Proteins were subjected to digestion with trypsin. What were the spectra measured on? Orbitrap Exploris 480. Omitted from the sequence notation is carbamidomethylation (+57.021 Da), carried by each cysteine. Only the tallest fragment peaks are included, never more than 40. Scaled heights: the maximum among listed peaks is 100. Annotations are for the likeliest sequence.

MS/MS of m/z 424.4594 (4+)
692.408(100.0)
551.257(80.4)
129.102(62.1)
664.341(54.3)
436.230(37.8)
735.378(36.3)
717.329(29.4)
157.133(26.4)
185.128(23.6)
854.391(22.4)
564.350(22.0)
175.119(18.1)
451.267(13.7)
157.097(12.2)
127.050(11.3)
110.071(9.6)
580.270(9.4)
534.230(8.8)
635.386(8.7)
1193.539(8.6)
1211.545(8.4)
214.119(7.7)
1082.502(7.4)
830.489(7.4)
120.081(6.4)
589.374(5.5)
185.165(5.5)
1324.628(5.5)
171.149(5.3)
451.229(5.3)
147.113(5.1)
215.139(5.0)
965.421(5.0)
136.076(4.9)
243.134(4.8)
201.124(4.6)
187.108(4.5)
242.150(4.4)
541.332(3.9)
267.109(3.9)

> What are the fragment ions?
imm(H) at 110.071, imm(F) at 120.081, y(1) at 175.119, y(3) at 451.229, y(4) at 580.270, y(5) at 717.329, y(6) at 854.391, y(7)-H2O at 965.421, y(8) at 1082.502, y(9)-H2O at 1193.539, y(9) at 1211.545, y(10) at 1324.628

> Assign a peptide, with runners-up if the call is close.
GDVVLEVEHHEFER 98%